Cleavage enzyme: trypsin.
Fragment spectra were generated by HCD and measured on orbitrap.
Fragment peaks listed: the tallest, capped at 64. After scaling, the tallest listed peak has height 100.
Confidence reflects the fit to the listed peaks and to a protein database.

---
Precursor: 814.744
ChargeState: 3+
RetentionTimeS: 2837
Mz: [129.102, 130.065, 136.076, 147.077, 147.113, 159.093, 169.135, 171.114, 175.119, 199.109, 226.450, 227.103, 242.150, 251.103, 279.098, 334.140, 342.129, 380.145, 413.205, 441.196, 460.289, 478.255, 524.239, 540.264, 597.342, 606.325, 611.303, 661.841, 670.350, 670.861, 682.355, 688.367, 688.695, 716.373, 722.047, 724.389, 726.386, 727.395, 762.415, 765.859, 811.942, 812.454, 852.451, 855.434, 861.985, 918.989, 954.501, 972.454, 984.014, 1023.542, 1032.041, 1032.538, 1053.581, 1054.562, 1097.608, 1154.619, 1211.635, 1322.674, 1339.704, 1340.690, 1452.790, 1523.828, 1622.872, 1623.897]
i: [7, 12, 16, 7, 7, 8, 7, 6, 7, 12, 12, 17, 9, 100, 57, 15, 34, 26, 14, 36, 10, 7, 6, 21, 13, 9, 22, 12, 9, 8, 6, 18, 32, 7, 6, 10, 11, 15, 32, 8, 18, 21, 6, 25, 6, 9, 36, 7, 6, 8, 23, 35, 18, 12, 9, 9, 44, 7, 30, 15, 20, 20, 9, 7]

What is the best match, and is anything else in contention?
DYTPEDVVALQGTVVEEHTLAR - 0.99

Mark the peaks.
  136.076 Y immonium
  171.114 int. VA
  175.119 y1
  199.109 int. TP
  227.103 int. PE
  242.150 int. LQ
  251.103 a2
  279.098 b2
  342.129 int. PED
  380.145 b3
  441.196 int. PEDV
  460.289 y4
  540.264 int. PEDVV
  597.342 y5
  606.325 y11²⁺
  611.303 int. PEDVVA
  661.841 y12-NH3²⁺
  670.350 y12²⁺
  688.367 y19³⁺
  688.695 y19³⁺ M+1
  722.047 y20³⁺
  726.386 y6
  762.415 y14²⁺
  811.942 y15²⁺
  855.434 y7
  918.989 y17²⁺
  954.501 y8
  1023.542 y19-NH3²⁺
  1032.041 y19²⁺
  1032.538 y19²⁺ M+1
  1053.581 y9
  1154.619 y10
  1211.635 y11
  1322.674 y12-NH3
  1339.704 y12
  1452.790 y13
  1523.828 y14
  1622.872 y15